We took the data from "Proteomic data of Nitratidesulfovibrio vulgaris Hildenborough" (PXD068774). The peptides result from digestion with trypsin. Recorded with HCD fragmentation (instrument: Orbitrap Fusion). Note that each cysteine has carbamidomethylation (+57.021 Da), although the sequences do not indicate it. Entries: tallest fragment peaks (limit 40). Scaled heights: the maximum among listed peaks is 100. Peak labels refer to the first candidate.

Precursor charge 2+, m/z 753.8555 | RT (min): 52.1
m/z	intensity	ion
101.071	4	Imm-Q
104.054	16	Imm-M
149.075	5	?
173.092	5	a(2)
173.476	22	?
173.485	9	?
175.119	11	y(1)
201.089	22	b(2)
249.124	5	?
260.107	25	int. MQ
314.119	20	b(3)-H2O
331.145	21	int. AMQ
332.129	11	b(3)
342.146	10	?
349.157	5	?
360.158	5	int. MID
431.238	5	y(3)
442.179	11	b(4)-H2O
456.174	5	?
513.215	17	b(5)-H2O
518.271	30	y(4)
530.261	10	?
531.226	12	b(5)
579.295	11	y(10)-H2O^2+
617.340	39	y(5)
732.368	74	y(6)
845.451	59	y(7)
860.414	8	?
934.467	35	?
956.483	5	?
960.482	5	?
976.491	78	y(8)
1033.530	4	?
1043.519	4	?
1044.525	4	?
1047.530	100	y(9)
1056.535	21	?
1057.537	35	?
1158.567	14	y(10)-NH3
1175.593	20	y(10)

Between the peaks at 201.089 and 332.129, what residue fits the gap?
A gap of 131.040 fits methionine (M), residue mass 131.040.

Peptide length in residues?
Peptide length = 13 residues.

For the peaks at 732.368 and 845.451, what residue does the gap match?
The gap is 113.083, which matches leucine or isoleucine (L/I), residue mass 113.084.

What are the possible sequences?
EAMQAMIDVSQQR
Certainty: almost certain, 99%

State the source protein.
Argininosuccinate synthase (argG, P61522), residues 323 to 335.

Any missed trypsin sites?
Missed sites: 0.